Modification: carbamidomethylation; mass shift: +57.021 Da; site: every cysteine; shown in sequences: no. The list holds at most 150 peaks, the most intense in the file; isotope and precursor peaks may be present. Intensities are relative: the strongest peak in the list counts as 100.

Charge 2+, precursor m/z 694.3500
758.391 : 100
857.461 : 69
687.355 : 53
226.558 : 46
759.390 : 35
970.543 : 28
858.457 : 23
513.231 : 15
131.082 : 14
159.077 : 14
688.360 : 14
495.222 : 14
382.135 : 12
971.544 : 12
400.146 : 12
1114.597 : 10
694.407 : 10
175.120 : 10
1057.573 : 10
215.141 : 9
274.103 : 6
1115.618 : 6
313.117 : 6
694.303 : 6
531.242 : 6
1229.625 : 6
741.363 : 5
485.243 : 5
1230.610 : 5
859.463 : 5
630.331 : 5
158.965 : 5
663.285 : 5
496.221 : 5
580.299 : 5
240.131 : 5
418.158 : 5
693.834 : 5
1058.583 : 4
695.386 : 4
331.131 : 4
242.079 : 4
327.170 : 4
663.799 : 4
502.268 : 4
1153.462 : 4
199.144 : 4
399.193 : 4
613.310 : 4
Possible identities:
1. SADGSLVAGQNNVR (prob. 0.99)
Modifications: none; Formula: C55H94N20O22; Calculated mass: 1386.6852 Da; Precursor neutral mass: 1386.685 Da; Order not fixed by the main ion series: S1-A2, N11-V13
Interpreted peaks: a2 at 131.082, b2 at 159.077, y1 at 175.120, b3 at 274.103, b4-H2O at 313.117, b5-H2O at 400.146, b5 at 418.158, y4-NH3 at 485.243, y4 at 502.268, b6-H2O at 513.231, b6 at 531.242, y5-NH3 at 613.310, y5 at 630.331, y6 at 687.355, y6 isotope at 688.360, y7-NH3 at 741.363, y7 at 758.391, y7 isotope at 759.390, y8 at 857.461, y8 isotope at 858.457, y8 2nd isotope at 859.463, y9 at 970.543, y9 isotope at 971.544, y10 at 1057.573, y10 isotope at 1058.583, y11 at 1114.597, y12 at 1229.625

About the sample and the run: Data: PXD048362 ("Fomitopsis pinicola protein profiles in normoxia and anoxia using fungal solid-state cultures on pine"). The sample derives from Fomitopsis pinicola. The peptides come from proteins digested with trypsin. The instrument was Orbitrap Exploris 480.